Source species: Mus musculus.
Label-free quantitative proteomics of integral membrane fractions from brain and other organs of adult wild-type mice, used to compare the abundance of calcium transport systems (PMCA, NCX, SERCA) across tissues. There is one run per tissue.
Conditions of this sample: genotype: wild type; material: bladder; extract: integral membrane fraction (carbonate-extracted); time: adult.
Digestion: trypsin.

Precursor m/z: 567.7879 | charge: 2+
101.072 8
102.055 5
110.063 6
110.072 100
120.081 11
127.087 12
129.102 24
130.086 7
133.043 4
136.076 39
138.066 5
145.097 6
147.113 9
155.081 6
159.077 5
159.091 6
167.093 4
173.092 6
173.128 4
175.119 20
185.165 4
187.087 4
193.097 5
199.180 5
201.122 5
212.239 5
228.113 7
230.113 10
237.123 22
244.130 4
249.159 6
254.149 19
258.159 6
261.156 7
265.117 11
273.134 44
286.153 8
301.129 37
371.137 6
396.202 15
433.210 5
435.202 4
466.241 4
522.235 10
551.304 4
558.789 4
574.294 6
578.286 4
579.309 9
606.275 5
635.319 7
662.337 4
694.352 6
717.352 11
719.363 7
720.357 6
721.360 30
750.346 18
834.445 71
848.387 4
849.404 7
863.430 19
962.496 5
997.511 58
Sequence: HYLFD(+57.02)VQR
Certainty: likely
Not ruled out: none found
Precursor neutral mass: 1133.561 Da
Peak identities:
101.072 8 imm Q
102.055 5 ?
110.063 6 ?
110.072 100 imm H
120.081 11 imm F
127.087 12 ?
129.102 24 ?
130.086 7 ?
133.043 4 ?
136.076 39 imm Y
138.066 5 ?
145.097 6 ?
147.113 9 ?
155.081 6 ?
159.077 5 ?
159.091 6 ?
167.093 4 ?
173.092 6 ?
173.128 4 ?
175.119 20 y1
185.165 4 ?
187.087 4 ?
193.097 5 ?
199.180 5 ?
201.122 5 ?
212.239 5 ?
228.113 7 ?
230.113 10 ?
237.123 22 ?
244.130 4 ?
249.159 6 ?
254.149 19 ?
258.159 6 ?
261.156 7 ?
265.117 11 ?
273.134 44 a2
286.153 8 y2-NH3
301.129 37 b2
371.137 6 ?
396.202 15 b3-H2O
433.210 5 LFD(+57.02) internal
435.202 4 ?
466.241 4 ?
522.235 10 ?
551.304 4 ?
558.789 4 ?
574.294 6 y4
578.286 4 ?
579.309 9 ?
606.275 5 ?
635.319 7 ?
662.337 4 ?
694.352 6 ?
717.352 11 ?
719.363 7 ?
720.357 6 ?
721.360 30 y5
750.346 18 ?
834.445 71 y6
848.387 4 ?
849.404 7 ?
863.430 19 ?
962.496 5 ?
997.511 58 y7